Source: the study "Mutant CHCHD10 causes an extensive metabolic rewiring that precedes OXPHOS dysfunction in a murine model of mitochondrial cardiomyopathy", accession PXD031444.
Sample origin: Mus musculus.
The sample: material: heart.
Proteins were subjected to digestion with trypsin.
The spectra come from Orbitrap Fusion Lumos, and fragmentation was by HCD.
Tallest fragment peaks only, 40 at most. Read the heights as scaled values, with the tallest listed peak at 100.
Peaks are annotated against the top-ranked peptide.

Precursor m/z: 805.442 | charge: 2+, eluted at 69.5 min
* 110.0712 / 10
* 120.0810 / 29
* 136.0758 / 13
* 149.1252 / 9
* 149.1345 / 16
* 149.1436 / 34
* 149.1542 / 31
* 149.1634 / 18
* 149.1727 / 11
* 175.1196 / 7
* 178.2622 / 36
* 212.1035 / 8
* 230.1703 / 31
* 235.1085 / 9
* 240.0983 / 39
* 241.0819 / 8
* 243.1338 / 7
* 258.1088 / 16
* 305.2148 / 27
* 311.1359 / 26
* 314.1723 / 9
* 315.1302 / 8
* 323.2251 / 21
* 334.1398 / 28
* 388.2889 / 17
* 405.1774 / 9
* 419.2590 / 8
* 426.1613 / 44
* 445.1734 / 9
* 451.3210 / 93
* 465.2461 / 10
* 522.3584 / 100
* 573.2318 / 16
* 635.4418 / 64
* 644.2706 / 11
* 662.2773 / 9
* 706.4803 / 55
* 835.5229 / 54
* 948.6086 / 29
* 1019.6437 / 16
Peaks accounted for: immonium F (120.08), b2-H2O (240.10), b2-NH3 (241.08), internal IE (243.13), b2 (258.11), cleaved tag (305.21), b3-H2O (311.14), internal AIE (314.17), internal QAD (315.13), internal ADF (334.14), internal ADFA (405.18), b4-H2O (426.16), y1 (451.32), y2 (522.36), b5-H2O (573.23), y3 (635.44), b6-H2O (644.27), b6 (662.28), y4 (706.48), y5 (835.52), y6 (948.61), y7 (1019.64)
First choice: EQADFAIEALAK(tmtpro)
Estimated probability: 0.80
Runners-up: EQADFALEALAK(tmtpro), 0.15
I/L variants: identical fragment masses.
Measured neutral mass: 1608.869 Da